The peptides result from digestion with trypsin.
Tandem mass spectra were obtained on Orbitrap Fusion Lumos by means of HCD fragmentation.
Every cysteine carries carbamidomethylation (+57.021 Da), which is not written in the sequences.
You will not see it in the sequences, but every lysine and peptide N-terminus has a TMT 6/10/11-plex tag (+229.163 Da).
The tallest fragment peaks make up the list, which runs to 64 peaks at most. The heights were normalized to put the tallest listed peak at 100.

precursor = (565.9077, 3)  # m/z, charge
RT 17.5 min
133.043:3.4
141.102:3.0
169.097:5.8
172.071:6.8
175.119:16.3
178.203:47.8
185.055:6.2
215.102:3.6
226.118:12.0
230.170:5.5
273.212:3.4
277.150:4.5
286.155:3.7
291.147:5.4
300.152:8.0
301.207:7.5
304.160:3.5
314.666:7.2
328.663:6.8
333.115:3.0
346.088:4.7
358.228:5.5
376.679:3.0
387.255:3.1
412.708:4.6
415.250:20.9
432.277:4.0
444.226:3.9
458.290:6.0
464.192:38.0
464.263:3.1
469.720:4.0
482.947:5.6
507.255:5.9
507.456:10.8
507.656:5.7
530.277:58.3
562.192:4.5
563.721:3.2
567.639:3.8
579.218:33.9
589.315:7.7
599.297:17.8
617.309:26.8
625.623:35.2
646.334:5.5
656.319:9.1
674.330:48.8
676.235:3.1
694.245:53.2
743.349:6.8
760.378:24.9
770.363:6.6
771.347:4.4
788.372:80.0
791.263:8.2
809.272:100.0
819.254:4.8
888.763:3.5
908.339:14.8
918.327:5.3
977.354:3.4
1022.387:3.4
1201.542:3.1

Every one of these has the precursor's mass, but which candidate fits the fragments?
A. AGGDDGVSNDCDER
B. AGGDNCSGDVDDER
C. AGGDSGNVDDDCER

Choose C, AGGDSGNVDDDCER.

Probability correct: 99%
Marked peaks: 809.27 [y6]; 788.37 [b7]; 530.28 [b4]; 694.25 [y5]; 674.33 [b6]; 464.19 [y3]; 579.22 [y4]; 617.31 [b5]; 760.38 [a7]; 415.25 [b3]; 599.30 [b5-H2O]; 175.12 [y1]; 908.34 [y7]; 656.32 [b6-H2O]; 791.26 [y6-H2O]; 589.32 [a5]; 301.21 [b1]; 172.07 [int(GN)]; 770.36 [b7-H2O]; 646.33 [a6]; 230.17 [whole tag]; 358.23 [b2]; 346.09 [int(DDD)]; 562.19 [y4-NH3]; 771.35 [b7-NH3]; 215.10 [int(VD)]; 304.16 [y2]; 133.04 [Imm-C(cam)]; 273.21 [a1]; 1022.39 [y8]; 676.24 [y5-H2O]; 387.26 [a3]